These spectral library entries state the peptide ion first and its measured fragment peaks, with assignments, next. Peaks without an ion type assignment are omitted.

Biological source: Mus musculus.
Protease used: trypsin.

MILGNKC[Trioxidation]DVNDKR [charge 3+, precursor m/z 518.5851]
104.053,19 <immonium M>
143.118,7 <LG-CO internal>
171.113,8 <LG internal>
175.119,43 <y1>
217.137,100 <a2>
245.131,19 <b2>
266.646,8 <y4²⁺>
285.155,6 <LGN internal>
303.214,39 <y2>
418.239,11 <y3>
513.237,8 <y8²⁺>
515.256,7 <y4-NH3>
532.283,29 <y4>
570.259,9 <y9²⁺>
590.255,7 <y10-NH3²⁺>
598.767,23 <y10²⁺>
631.352,15 <y5>
646.801,9 <y11-NH3²⁺>
655.311,31 <y11²⁺>
746.379,16 <y6>
897.372,20 <y7>
Confidence in the match: 0.90

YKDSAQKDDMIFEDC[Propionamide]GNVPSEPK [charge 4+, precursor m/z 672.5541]
102.055,7 <immonium E>
120.081,31 <immonium F>
129.102,35 <y1-H2O>
136.076,16 <immonium Y>
147.113,9 <y1>
167.081,4 <PS-H2O internal>
172.071,5 <GN internal>
185.092,4 <PS internal>
226.155,8 <y2-H2O>
244.165,48 <y2>
249.125,4 <FE-CO internal>
262.086,5 <DC[Propionamide]-CO internal>
277.117,7 <FE internal>
279.150,17 <y5²⁺>
290.082,4 <DC[Propionamide] internal>
292.165,8 <b2>
296.123,10 <PSE-H2O internal>
314.134,12 <PSE internal>
346.116,6 <C[Propionamide]GN internal>
355.198,7 <y3-H2O>
392.145,7 <FED internal>
407.194,4 <b3>
460.239,10 <y4>
526.236,4 <b9²⁺>
539.283,5 <y5-H2O>
557.292,100 <y5>
591.757,12 <b10²⁺>
639.291,3 <b11-H2O²⁺>
648.300,19 <b11²⁺>
656.365,9 <y6>
693.321,7 <b6>
721.834,10 <b12²⁺>
770.404,5 <y7>
786.354,6 <b13²⁺>
810.397,6 <y8-NH3>
827.426,12 <y8>
843.869,10 <b14²⁺>
1016.424,6 <b17²⁺>
1182.505,6 <b10>
1295.589,8 <b11>
Confidence in the match: 0.90